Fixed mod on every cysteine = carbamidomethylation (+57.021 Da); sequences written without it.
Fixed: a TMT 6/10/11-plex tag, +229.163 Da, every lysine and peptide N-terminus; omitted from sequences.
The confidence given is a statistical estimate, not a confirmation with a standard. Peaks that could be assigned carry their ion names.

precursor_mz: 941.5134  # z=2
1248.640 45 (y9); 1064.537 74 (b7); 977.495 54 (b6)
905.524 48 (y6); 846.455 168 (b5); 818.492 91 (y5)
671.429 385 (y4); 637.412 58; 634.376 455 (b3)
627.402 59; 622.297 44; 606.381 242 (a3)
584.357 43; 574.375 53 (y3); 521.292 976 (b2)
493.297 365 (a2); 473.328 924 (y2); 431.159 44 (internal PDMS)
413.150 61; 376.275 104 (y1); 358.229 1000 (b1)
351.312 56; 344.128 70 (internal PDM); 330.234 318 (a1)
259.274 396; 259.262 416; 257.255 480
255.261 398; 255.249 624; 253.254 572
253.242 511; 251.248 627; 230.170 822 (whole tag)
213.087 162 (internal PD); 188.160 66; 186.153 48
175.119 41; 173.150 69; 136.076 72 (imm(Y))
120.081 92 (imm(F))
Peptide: QYIPDMSFPTPK
P(correct): 99%
Molecular formula: C82[13C]8H138N16[15N]2O23S; Calculated monoisotopic mass: 1881.0112 Da; Error: +0.6 ppm; Share of listed intensity explained: 59%; Bonds covered: 10 of 11; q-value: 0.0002; Precursor neutral mass: 1881.012 Da; Order not fixed by the main ion series: P4-D5

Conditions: Taxonomy: Mytilus galloprovincialis. Experimental condition: material: oocytes; multiplexed conditions: seawater control, DMSO 1.5 M, ethylene glycol 1.5 M, each cryoprotectant with flash freezing or monitored slow freezing; fraction: 5. Digestion of the proteins employed trypsin. The data come from LTQ Orbitrap Elite.